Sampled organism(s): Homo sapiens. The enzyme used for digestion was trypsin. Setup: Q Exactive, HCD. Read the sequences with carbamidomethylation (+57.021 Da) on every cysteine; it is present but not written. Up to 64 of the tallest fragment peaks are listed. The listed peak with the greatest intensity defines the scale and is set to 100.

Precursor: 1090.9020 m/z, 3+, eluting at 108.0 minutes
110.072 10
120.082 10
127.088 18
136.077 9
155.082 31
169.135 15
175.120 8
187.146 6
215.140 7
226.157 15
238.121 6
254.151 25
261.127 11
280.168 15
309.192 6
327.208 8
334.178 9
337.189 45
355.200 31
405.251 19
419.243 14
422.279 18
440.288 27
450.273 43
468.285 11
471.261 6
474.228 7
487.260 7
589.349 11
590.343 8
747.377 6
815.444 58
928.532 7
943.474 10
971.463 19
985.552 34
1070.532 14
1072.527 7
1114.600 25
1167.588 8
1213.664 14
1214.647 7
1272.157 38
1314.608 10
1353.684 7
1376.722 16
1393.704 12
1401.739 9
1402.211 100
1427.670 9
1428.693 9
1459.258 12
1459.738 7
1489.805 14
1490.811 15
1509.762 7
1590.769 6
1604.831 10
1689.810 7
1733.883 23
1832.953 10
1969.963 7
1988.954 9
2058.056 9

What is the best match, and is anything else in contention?
- GPVTIPYPLFQ(deam)SHVEDLYVEGLPEGIPFR | 90%

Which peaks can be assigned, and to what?
175.120	y1
419.243	y3
589.349	y5
815.444	y7
928.532	y8
985.552	y9
1114.600	y10
1213.664	y11
1376.722	y12
1489.805	y13
1604.831	y14
1733.883	y15
1832.953	y16
1272.157	y22²⁺
1353.684	y23²⁺
1402.211	y24²⁺
155.082	b2
254.151	b3
355.200	b4
468.285	b5
1214.647	b11
2058.056	b18
1393.704	y24-NH3²⁺
337.189	b4-H2O
450.273	b5-H2O
1070.532	b19-NH3²⁺
127.088	a2
226.157	a3
440.288	a5
187.146	int(TI-CO)
215.140	int(TI)
261.127	int(PY)
471.261	int(IPYP)
487.260	int(PLFQ(deam))
747.377	int(PYPLFQ(deam))
110.072	imm. H
120.082	imm. F
136.077	imm. Y
1490.811	y13 iso1